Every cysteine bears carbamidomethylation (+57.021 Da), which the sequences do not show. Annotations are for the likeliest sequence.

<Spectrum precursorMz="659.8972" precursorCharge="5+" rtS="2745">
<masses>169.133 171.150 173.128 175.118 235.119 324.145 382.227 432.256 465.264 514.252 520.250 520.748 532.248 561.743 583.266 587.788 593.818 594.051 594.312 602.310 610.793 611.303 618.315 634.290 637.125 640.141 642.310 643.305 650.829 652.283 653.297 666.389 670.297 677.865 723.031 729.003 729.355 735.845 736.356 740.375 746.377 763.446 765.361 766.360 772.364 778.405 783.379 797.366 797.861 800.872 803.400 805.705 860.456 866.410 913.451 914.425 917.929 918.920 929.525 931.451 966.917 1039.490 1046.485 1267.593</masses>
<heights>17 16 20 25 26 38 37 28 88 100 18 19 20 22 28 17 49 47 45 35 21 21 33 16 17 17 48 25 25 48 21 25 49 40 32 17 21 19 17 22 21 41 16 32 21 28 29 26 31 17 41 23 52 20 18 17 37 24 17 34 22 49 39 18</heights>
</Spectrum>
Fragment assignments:
y1+ +R: 175.118
y4+ +GLS: 432.256
y6+ +GE: 618.315
y8+ +GA: 746.377
y9+ +G: 803.400
y10+ +Q: 931.451
y11+ +D: 1046.485
y12++ +K: 587.788
y15++ +PEM: 766.360
y18++ +PHS[Phospho]: 966.917
b2+ +HW: 324.145
b5+ +TSA: 583.266
b6+ +S: 670.297
b7+ +L: 783.379
y8-NH3+: 729.355
y10-H2O+: 913.451
y10-NH3+: 914.425
y16-H3PO4++: 800.872
y18-H3PO4++: 917.929
b6-H2O+: 652.283
b7-H2O+: 765.361
b8-H2O+: 866.410
Peptide call: HWTSASLTEAAAHPHS[Phospho]PEMKDQGGAGEGLSR
Posterior probability: 99%
Other possibilities: none found
Modified residues: phosphorylation on S16
Monoisotopic mass: 3294.4514 Da
Intensity explained: 33%
Organism: Mus musculus
Measured neutral mass: 3294.450 Da

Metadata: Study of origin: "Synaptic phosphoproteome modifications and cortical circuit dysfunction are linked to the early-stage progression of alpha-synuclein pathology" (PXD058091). Biological source: Mus musculus. The proteins underwent trypsin digestion. Fragmentation by HCD; spectra measured on Orbitrap Fusion Lumos.